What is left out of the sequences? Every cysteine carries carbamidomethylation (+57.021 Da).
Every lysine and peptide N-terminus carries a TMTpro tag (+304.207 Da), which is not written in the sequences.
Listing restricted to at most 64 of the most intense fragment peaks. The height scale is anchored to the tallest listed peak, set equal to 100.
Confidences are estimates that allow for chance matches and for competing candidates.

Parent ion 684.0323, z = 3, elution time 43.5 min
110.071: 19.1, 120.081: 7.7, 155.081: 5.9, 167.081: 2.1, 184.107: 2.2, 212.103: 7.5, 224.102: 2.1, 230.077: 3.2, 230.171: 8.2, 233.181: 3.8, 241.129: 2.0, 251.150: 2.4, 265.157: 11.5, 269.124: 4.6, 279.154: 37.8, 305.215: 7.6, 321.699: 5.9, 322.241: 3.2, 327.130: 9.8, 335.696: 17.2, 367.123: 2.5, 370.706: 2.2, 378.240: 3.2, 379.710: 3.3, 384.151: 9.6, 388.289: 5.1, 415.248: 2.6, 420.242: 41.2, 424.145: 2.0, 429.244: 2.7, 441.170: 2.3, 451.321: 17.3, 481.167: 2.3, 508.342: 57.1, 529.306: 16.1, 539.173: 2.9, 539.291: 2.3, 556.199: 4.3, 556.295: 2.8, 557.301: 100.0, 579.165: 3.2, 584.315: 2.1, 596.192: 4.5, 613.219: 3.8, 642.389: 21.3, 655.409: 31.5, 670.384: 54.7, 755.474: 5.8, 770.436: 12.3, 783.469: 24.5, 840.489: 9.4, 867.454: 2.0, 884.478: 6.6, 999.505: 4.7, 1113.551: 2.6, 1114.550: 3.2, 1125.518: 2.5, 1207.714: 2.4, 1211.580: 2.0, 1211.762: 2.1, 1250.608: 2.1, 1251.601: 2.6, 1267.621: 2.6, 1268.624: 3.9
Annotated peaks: y1 +K = 451.321 | y2 +G = 508.342 | y3 +F = 655.409 | y4 +D = 770.436 | y5 +N = 884.478 | y6 +D = 999.505 | y7 +N = 1113.551 | y9 +GP = 1267.621 | b1 +D = 420.242 | b2 +H = 557.301 | b2 2+ = 279.154 | b3 +L = 670.384 | b3 2+ = 335.696 | b4 +I = 783.469 | b5 +G = 840.489 | y5-NH3 = 867.454 | y9-NH3 = 1250.608 | b2-H2O = 539.291 | a2 = 529.306 | a3 = 642.389 | a4 = 755.474 | int(GP) = 155.081 | int(PN-CO) = 184.107 | int(PN) = 212.103 | int(ND) = 230.077 | int(HL) = 251.150 | int(GPN) = 269.124 | int(PND) = 327.130 | int(GPND) = 384.151 | int(PNDN) = 441.170 | int(PNDND) = 556.199 | immonium H = 110.071 | immonium F = 120.081 | tag ion = 305.215 | y7 M+1 = 1114.550 | y9-NH3 M+1 = 1251.601 | y9 M+1 = 1268.624
Top candidate: DHLIGPNDNDFGK (confidence 0.99)
Modifications: only the fixed ones; Chemical formula: C78[13C]14H142N20[15N]4O28; Calculated monoisotopic mass: 2049.0776 Da; Precursor error: -1.3 ppm; Cleavages seen: 12 of 12; Neutral mass: 2049.075 Da

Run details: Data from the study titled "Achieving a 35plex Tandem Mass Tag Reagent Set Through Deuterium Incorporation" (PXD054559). Organism of origin: Homo sapiens. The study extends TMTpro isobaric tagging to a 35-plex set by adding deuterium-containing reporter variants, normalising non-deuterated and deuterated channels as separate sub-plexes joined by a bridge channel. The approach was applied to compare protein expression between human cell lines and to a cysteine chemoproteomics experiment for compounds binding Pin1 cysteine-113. Conditions of this sample: material: cells. Proteolysis was carried out with trypsin. Dissociation method: HCD.